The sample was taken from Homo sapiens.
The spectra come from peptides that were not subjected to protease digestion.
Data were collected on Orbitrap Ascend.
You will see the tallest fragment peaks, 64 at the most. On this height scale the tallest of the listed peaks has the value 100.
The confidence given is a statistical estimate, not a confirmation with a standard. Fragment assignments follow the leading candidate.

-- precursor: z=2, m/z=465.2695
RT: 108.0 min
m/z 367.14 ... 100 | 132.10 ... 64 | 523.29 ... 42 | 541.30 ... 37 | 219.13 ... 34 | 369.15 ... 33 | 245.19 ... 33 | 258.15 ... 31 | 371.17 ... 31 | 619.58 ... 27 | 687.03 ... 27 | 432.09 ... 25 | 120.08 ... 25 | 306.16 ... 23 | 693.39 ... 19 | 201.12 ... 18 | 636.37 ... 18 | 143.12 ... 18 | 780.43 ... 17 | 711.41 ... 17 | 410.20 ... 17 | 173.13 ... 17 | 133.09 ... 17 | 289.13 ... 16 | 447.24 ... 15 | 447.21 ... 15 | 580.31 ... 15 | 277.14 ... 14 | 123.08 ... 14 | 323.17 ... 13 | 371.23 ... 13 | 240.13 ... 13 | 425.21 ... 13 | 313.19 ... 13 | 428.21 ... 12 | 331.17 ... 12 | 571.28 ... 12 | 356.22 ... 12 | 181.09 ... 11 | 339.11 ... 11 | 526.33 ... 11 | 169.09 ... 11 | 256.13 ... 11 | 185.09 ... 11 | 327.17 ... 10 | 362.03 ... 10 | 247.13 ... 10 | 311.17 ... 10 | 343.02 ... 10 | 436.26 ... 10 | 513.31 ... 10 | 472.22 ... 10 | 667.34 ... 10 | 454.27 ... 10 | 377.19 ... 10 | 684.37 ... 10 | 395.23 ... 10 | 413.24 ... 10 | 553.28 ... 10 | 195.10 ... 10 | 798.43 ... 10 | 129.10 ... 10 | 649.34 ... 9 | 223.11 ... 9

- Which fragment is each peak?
  132.10 = y1+ | 219.13 = y2+ | 185.09 = b2+ | 256.13 = b3+ | 327.17 = b4+ | 428.21 = b5+ | 541.30 = b6+ | 711.41 = b8+ | 201.12 = y2-H2O+ | 258.15 = y3-H2O+ | 371.23 = y4-H2O+ | 410.20 = b5-H2O+ | 523.29 = b6-H2O+ | 636.37 = b7-H2O+ | 693.39 = b8-H2O+ | 780.43 = b9-H2O+ | 513.31 = a6+ | 240.13 = internal-PAA | 454.27 = internal-PAATL

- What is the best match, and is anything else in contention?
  {"SPAATLLGSL": "very high, 99%"}

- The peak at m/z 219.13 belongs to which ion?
  Ion y2+ is the peak at m/z 219.13: the last 2 residues (SL), charge 1+.